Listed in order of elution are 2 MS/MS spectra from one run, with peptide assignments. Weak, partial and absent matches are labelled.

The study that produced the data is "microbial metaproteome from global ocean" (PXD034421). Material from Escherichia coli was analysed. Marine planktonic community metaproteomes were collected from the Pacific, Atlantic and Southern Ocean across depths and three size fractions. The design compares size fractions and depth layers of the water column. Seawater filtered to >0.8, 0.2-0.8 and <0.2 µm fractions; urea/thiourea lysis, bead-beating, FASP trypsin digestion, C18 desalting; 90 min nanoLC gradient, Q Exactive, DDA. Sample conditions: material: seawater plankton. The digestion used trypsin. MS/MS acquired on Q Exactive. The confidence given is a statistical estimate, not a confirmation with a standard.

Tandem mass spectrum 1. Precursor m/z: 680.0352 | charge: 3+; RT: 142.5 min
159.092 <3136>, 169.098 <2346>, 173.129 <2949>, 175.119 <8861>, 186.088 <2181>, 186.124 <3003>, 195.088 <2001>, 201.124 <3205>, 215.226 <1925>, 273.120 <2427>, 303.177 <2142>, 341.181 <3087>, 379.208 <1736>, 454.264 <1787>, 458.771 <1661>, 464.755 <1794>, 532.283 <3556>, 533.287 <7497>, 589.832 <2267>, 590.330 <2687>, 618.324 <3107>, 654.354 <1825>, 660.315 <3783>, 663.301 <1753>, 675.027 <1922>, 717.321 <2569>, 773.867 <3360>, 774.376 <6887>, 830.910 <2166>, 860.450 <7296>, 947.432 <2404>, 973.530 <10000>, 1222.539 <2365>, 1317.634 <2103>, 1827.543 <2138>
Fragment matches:
175.119,y1 +R
618.324,y5
860.450,y7 +EI
973.530,y8 +I
195.088,b2 +HG
533.287,b9^2
589.832,b10^2 +I
654.354,b11^2 +E
590.330,b10^2 M+1
Best match: HGDSLKEIK[Carbamidomethyl]IEISELNR (prob. 0.15); or HGDSLK[Carbamidomethyl]EIKIEISELNR (prob. 0.15)
Too few site-determining ions to place the modification firmly.

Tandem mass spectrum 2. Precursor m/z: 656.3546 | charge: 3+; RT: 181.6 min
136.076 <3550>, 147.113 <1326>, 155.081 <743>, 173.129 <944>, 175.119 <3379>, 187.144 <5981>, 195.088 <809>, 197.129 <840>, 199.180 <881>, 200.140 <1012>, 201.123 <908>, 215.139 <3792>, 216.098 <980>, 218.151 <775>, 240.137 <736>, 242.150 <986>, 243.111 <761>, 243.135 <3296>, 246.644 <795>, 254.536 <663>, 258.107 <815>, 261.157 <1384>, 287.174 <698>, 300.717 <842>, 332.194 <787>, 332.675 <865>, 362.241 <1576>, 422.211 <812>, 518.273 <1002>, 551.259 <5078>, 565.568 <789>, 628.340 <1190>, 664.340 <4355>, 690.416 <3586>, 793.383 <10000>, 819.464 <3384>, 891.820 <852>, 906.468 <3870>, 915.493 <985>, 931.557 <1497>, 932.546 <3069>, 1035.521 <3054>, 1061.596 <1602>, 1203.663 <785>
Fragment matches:
147.113,y1 +K
362.241,y3 +SK
690.416,y6 +SQL
819.464,y7 +Q[Deamidated]
932.546,y8 +L
1061.596,y9 +E
915.493,y16^2
195.088,b2 +HG
422.211,b4 +VQ
551.259,b5 +E
664.340,b6 +L
332.675,b6^2
793.383,b7 +E
906.468,b8 +I
1035.521,b9 +E
173.129,internal LS-CO
201.123,internal LS
215.139,internal EL-CO
216.098,internal SQ
242.150,internal QL
243.135,internal EL
258.107,internal QE
Best match: HGVQELEIELQ[Deamidated]SQLSKK (prob. 0.98)
Elemental formula: C85H143N23O30
Order not shown by the fragments: V3-Q4, S12-L14, S15-K16